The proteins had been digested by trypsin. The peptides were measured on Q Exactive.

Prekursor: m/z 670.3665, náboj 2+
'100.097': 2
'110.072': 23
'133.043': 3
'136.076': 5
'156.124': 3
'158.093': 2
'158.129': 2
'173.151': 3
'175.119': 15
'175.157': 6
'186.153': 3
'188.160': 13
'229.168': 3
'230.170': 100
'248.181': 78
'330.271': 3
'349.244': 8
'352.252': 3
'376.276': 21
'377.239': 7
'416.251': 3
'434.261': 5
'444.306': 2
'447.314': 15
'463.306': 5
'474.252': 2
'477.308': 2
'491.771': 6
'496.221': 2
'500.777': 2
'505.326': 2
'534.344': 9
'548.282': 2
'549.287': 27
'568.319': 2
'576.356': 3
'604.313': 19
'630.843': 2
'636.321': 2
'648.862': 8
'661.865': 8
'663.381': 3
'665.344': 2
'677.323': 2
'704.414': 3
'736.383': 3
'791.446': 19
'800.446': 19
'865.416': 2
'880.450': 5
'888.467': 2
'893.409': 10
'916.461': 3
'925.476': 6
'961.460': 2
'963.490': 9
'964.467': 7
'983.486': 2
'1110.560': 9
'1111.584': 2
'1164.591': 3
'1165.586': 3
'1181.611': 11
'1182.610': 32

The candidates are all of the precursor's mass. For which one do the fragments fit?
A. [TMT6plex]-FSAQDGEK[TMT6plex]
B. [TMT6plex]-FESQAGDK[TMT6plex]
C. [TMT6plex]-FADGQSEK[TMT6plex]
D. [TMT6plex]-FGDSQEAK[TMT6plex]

Chosen: D ([TMT6plex]-FGDSQEAK[TMT6plex]). Ion types: b and y; matched: 5 for A, 4 for B, 5 for C and 10 for D.

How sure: firm, 99%
Labelled peaks:
230.170: whole tag
349.244: a1
376.276: y1
377.239: b1
416.251: b2-H2O
434.261: b2
447.314: y2
549.287: b3
576.356: y3
636.321: b4
704.414: y4
791.446: y5
888.467: y6-H2O
963.490: y7